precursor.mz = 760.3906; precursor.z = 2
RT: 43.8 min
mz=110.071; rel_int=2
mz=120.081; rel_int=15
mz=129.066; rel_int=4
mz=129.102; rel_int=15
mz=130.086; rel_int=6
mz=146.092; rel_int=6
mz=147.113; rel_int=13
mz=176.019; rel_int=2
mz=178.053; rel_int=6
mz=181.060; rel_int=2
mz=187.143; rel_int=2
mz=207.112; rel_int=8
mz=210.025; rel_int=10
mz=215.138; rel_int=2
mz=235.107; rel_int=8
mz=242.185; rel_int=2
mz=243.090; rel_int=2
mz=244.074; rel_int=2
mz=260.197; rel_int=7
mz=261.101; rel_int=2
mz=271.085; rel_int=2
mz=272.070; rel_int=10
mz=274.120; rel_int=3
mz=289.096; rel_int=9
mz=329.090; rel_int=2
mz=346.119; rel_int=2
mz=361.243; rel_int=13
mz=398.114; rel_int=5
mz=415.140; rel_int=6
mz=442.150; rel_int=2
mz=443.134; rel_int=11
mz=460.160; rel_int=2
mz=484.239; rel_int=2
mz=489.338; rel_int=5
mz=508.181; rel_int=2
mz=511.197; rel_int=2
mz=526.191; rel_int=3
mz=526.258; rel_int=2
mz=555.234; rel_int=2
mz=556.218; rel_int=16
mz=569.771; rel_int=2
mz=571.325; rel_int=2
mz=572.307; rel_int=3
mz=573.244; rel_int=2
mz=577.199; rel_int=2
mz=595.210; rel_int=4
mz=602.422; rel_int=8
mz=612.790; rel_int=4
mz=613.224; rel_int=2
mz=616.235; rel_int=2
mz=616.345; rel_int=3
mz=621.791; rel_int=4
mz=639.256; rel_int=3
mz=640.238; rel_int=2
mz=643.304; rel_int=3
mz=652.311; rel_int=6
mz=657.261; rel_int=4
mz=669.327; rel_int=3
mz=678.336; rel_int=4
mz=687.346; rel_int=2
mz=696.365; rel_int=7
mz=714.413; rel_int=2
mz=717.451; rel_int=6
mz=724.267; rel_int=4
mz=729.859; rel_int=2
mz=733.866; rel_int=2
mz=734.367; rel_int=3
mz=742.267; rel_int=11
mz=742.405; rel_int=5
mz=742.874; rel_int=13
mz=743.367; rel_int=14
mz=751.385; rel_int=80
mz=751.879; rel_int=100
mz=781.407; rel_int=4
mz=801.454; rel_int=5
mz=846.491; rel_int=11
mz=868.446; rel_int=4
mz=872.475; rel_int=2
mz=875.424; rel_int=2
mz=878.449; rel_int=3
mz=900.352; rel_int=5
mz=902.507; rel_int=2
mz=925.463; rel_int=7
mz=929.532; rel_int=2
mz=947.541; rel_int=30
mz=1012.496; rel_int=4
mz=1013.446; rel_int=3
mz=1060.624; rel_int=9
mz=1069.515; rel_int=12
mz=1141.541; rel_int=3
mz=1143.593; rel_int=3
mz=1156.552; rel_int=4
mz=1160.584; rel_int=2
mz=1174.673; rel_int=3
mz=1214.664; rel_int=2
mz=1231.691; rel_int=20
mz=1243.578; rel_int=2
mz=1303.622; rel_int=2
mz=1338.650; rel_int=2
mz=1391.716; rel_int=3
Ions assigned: [(147.113, "y1+"), (260.197, "y2+"), (361.243, "y3+"), (489.338, "y4+"), (602.422, "y5+"), (717.451, "y6+"), (846.491, "y7+"), (947.541, "y8+"), (1060.624, "y9+"), (1174.673, "y10+"), (1231.691, "y11+"), (616.345, "y11++"), (1391.716, "y12+"), (696.365, "y12++"), (289.096, "b2+"), (346.119, "b3+"), (460.160, "b4+"), (573.244, "b5+"), (687.346, "b12++"), (129.102, "y1-H2O+"), (130.086, "y1-NH3+"), (242.185, "y2-H2O+"), (929.532, "y8-H2O+"), (1214.664, "y11-NH3+"), (271.085, "b2-H2O+"), (272.070, "b2-NH3+"), (329.090, "b3-NH3+"), (442.150, "b4-H2O+"), (443.134, "b4-NH3+"), (555.234, "b5-H2O+"), (556.218, "b5-NH3+"), (657.261, "b6-NH3+"), (900.352, "b8-H2O+"), (1013.446, "b9-H2O+"), (1141.541, "b10-H2O+"), (621.791, "b11-H2O++"), (678.336, "b12-H2O++"), (261.101, "a2+"), (751.385, "precursor-H2O++"), (751.879, "precursor-NH3++"), (187.143, "internal LT-CO"), (215.138, "internal LT")]
Top hit: QC[Carbamidomethyl]GNLTEDLKTIK, probability 99%
PTMs: carbamidomethylation on C2 | Elemental formula: C63H110N18O23S | Explained intensity: 64% | Source protein: Kinesin-like protein KIF11 (KIF11, P52732) | Location: 703-715 | Organism: Homo sapiens | Measured neutral mass: 1518.767 Da | Residues the ladder does not order: none

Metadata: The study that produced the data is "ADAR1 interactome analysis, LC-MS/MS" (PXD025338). Source species: Homo sapiens. The sample: strain: HEK-293T; material: cells. Protein digestion was performed with trypsin. Run on Q Exactive, fragmented with HCD.